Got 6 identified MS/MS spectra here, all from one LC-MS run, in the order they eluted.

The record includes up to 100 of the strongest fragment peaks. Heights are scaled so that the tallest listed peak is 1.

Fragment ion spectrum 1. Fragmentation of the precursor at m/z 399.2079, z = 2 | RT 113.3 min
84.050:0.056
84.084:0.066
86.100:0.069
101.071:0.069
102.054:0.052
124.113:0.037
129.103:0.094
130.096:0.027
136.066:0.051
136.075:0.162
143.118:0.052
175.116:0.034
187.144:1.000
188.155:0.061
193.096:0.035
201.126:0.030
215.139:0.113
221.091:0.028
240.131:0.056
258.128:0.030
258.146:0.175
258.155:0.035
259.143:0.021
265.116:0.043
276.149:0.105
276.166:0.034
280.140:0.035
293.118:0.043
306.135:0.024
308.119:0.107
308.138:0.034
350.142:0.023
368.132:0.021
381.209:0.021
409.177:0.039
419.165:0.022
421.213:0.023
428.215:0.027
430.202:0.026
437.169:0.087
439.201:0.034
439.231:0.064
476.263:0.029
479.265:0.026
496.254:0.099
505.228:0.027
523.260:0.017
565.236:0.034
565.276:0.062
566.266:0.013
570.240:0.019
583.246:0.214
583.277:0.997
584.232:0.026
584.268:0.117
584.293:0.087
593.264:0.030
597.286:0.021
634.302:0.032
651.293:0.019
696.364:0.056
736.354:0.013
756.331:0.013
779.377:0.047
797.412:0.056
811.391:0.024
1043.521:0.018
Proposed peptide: TISGYEK
Posterior probability: 99%
Theoretical neutral mass: 796.3967 Da
Explained intensity: 67%
Interpreted peaks:
84.084  K-NH3 immonium
86.100  L/I immonium
102.054  E immonium
129.103  y1-H2O
136.075  Y immonium
187.144  a2
193.096  internal-GY-CO
201.126  internal-IS
215.139  b2
221.091  internal-GY
258.146  y2-H2O
265.116  internal-YE-CO
276.149  y2
293.118  internal-YE
350.142  internal-GYE
421.213  y3-H2O
437.169  internal-SGYE
439.231  y3
496.254  y4
565.276  y5-H2O
566.266  y5-NH3
583.277  y5
651.293  b6
696.364  y6
797.412  precursor

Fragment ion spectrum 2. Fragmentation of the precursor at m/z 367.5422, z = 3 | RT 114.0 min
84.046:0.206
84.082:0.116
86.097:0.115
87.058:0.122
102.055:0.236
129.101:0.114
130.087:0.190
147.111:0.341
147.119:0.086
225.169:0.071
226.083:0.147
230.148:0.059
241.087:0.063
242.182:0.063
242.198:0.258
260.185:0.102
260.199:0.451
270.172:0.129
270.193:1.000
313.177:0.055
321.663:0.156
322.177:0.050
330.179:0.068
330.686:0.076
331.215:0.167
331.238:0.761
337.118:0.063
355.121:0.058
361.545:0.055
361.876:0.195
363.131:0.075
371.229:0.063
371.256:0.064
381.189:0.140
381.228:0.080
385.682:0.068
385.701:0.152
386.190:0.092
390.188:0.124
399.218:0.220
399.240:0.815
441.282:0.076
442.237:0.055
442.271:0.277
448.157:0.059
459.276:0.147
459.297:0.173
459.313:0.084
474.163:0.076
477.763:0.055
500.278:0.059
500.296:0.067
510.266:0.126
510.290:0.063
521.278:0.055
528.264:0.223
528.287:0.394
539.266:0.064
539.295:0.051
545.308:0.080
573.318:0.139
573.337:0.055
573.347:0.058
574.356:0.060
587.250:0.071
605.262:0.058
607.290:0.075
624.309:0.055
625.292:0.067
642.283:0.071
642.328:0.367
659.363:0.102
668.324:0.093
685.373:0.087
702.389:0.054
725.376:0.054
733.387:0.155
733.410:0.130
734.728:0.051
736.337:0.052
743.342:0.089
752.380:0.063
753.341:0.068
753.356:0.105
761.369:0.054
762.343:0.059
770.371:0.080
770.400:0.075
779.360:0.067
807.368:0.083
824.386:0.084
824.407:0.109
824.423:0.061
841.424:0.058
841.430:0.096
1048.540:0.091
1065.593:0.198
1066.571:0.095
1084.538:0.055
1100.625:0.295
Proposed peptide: RLEENQAIK
Posterior probability: 99%
Theoretical neutral mass: 1099.5986 Da
Explained intensity: 59%
Protein match: Ubiquitin carboxyl-terminal hydrolase (uchl1.L, A0A1L8HTQ5)
Interpreted peaks:
84.046  E-H2O immonium
84.082  K-NH3 immonium
86.097  L/I immonium
87.058  N immonium
102.055  E immonium
129.101  y1-H2O
130.087  y1-NH3
147.111  y1
230.148  y4^2
242.198  a2
260.199  y2
270.193  b2
321.663  b5^2
331.238  y3
361.545  precursor-H2O^3
361.876  precursor-NH3^3
371.229  a3
381.228  b3-H2O
385.701  b6^2
399.240  b3
441.282  y4-H2O
442.271  y4-NH3
459.297  y4
477.763  b8^2
510.266  b4-H2O
528.287  b4
573.337  y5
624.309  b5-H2O
625.292  b5-NH3
642.328  b5
685.373  y6-NH3
702.389  y6
752.380  b6-H2O
753.356  b6-NH3
770.371  b6
824.386  b7-NH3
841.424  b7
1100.625  precursor

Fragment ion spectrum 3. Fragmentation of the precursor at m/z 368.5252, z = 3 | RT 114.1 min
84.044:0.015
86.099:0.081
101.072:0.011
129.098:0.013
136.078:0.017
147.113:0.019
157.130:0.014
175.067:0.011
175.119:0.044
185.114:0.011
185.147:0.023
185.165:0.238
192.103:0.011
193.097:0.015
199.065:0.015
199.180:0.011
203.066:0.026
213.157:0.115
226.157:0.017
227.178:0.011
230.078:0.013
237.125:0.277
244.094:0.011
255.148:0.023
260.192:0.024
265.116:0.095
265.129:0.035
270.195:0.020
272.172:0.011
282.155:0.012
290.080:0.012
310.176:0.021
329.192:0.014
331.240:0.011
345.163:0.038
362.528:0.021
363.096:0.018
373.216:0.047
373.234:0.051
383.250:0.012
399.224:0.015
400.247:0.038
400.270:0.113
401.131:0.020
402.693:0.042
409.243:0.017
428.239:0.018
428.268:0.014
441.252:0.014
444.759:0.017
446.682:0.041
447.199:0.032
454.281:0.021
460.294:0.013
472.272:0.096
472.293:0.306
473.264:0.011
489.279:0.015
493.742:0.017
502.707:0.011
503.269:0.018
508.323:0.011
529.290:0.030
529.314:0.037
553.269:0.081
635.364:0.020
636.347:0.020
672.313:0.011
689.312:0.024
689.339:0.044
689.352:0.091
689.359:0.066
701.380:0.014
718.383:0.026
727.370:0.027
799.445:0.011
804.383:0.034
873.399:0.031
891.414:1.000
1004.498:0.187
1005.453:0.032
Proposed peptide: VISDC(+57.02)EPKR
Posterior probability: 98%
Theoretical neutral mass: 1102.5441 Da
Explained intensity: 52%
Interpreted peaks:
84.044  E-H2O immonium
86.099  L/I immonium
175.119  y1
185.165  a2
203.066  internal-SD
213.157  b2
226.157  internal-PK
290.080  internal-C(+57.02)E
345.163  y5^2
362.528  precursor-H2O^3
363.096  internal-SDC(+57.02)
383.250  y3-NH3
400.270  y3
402.693  y6^2
493.742  y8-H2O^2
529.314  y4
672.313  y5-NH3
689.339  y5
804.383  y6
873.399  y7-H2O
891.414  y7
1004.498  y8

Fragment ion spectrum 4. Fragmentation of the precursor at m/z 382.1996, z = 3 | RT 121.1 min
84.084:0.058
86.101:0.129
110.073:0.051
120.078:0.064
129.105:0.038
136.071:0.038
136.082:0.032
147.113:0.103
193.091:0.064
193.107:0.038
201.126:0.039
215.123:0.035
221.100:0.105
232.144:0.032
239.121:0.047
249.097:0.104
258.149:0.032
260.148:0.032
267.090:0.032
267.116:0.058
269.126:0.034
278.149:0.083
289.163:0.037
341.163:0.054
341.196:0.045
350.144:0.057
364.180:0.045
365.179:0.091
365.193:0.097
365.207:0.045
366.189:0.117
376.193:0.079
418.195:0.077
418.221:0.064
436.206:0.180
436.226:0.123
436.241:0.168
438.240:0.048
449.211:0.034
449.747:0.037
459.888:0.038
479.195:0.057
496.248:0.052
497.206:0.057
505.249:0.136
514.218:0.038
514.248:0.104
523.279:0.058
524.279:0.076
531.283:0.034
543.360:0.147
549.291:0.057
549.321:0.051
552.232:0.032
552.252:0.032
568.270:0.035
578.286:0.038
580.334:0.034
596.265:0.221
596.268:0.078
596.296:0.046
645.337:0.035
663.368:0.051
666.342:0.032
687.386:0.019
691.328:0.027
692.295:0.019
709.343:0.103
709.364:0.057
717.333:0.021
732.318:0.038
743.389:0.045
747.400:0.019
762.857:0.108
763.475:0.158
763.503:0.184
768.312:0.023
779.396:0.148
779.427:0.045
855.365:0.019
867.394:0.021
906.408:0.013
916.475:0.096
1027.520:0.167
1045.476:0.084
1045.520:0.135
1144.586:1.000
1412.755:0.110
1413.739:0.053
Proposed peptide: VEHTELASMK
Posterior probability: 90%
Theoretical neutral mass: 1143.5594 Da
Explained intensity: 27%
Interpreted peaks:
110.073  H immonium
129.105  y1-H2O
147.113  y1
201.126  a2
278.149  y2
365.179  y3
366.189  b3
376.193  precursor-H2O^3
418.221  y4-H2O
436.226  y4
449.211  b4-H2O
497.206  internal-EHTE
514.248  y9-H2O^2
531.283  y5-H2O
549.321  y5
568.270  a5
596.268  b5
691.328  b6-H2O
709.343  b6
779.396  y7
867.394  b8
916.475  y8
1027.520  y9-H2O
1045.520  y9

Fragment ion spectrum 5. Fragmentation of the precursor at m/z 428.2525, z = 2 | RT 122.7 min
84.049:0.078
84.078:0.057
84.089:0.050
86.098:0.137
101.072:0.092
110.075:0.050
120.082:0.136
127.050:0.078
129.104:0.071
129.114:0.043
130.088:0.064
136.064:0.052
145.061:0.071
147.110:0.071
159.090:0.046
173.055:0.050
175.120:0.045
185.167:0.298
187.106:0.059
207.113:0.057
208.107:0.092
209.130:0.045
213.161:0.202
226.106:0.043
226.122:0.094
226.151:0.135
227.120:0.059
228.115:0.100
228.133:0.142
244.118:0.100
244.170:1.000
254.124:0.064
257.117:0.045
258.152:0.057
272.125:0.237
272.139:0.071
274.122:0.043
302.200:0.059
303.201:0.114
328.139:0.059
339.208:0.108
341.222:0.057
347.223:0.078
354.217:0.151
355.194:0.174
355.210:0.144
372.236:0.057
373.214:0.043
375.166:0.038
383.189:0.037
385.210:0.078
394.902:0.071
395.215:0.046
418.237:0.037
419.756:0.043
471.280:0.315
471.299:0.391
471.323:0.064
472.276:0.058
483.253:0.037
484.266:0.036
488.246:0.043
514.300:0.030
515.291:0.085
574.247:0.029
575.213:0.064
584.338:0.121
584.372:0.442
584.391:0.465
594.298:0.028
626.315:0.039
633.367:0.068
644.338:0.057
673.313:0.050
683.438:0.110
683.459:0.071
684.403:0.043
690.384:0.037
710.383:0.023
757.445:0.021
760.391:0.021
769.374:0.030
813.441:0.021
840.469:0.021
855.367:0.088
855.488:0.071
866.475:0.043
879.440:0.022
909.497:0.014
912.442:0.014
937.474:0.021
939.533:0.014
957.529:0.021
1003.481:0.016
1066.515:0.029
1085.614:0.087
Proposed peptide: GDVIVQPK
Posterior probability: 99%
Theoretical neutral mass: 854.4862 Da
Explained intensity: 40%
Interpreted peaks:
86.098  L/I immonium
101.072  Q immonium
129.104  y1-H2O
130.088  y1-NH3
145.061  a2
147.110  y1
173.055  b2
226.151  y2-H2O
244.170  y2
272.125  b3
341.222  internal-IVQ
354.217  y3-H2O
355.194  y3-NH3
372.236  y3
385.210  b4
471.299  y4
484.266  b5
584.372  y5
683.438  y6
855.488  precursor

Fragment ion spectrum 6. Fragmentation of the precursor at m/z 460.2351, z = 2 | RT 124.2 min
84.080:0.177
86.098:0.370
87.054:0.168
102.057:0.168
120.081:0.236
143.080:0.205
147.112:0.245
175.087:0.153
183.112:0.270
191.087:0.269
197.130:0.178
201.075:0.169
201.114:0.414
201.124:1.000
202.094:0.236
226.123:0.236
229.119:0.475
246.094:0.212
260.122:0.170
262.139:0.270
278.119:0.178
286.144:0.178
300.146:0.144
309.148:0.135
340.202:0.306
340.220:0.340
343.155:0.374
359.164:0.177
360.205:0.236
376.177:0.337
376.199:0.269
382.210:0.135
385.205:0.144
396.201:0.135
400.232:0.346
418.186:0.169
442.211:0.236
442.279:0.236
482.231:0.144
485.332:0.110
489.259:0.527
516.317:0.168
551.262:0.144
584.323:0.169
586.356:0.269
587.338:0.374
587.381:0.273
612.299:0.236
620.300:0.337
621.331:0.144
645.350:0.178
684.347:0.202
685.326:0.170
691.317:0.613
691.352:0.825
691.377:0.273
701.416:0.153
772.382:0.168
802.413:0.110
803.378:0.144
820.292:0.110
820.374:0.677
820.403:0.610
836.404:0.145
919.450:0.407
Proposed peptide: VEAMLNDK
Posterior probability: 99%
Theoretical neutral mass: 918.4481 Da
Explained intensity: 39%
Interpreted peaks:
84.080  K-NH3 immonium
86.098  L/I immonium
87.054  N immonium
102.057  E immonium
147.112  y1
201.124  a2
229.119  b2
262.139  y2
300.146  b3
343.155  internal-LND
359.164  y3-NH3
376.177  y3
489.259  y4
620.300  y5
691.352  y6
803.378  y7-NH3
820.374  y7
919.450  precursor

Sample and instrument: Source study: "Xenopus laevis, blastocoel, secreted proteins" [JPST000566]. Organism of origin: Xenopus laevis. Proteome analysis of blastocoel fluid from Xenopus laevis embryos to identify secreted proteins, using sensitive nanoLC-MS/MS with miniaturized spray columns. Peptides were produced with trypsin as the protease.